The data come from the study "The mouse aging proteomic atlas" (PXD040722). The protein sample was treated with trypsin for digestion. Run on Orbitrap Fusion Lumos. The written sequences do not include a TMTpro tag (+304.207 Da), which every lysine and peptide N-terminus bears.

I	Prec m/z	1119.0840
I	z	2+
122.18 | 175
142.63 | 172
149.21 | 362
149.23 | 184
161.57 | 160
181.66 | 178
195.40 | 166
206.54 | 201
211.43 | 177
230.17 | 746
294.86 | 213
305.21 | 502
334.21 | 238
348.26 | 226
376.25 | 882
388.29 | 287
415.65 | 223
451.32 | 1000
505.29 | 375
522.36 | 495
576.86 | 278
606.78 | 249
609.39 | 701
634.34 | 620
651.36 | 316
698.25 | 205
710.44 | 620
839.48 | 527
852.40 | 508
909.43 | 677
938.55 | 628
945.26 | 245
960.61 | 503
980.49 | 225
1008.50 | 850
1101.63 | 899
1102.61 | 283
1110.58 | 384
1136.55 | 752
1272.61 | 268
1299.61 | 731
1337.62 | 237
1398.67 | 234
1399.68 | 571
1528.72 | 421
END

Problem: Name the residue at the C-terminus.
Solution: Lysine, symbol K.

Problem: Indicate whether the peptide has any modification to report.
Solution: Yes (dioxidation on W4).

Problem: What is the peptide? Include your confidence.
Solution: AEEW[Dioxidation]GVQYVETSAK, 0.90

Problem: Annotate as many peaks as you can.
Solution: y1 (451.32); b1 (376.25); b6 (1008.50); b7 (1136.55); b8 (1299.61); y3 (609.39); b5 (909.43); y6 (938.55); b3 (634.34); y4 (710.44); y5 (839.48); b4 (852.40); tag ion (305.21); y2 (522.36); b2 (505.29); b9 (1398.67); a1 (348.26); a6 (980.49)